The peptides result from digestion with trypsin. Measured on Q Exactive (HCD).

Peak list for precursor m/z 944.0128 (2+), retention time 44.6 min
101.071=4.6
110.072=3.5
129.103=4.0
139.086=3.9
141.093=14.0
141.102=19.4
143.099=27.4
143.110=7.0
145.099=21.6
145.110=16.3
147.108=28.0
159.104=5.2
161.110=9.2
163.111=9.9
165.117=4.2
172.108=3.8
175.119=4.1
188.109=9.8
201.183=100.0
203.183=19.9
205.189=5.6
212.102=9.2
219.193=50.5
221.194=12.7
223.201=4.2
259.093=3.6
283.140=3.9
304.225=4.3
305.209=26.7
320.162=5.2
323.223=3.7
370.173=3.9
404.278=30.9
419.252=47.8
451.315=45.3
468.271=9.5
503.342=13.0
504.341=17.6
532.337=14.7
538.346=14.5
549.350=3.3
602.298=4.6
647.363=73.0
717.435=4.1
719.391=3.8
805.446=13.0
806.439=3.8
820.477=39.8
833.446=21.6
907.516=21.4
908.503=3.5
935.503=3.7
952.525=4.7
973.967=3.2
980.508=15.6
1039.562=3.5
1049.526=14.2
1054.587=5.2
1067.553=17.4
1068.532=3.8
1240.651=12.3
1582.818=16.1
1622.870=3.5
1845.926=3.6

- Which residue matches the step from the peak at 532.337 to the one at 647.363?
  Taking the difference yields 115.026, in agreement with aspartate (D), residue mass 115.027.

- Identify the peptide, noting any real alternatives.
  (+304.21)-NLDWFSPGQSK(+304.21) (prob. 99%)

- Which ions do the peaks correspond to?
  b3 647.363
b1 419.252
y1 451.315
y5 820.477
tag ion 305.209
b4 833.446
y6 907.516
a2 504.341
b6 1067.553
b5 980.508
b2 532.337
y2 538.346
b6-H2O 1049.526
a4 805.446
y8 1240.651
y7 1054.587
imm(Q) 101.071
internal SPGQ 370.173
internal PGQ 283.140
parent-NH3++ 935.503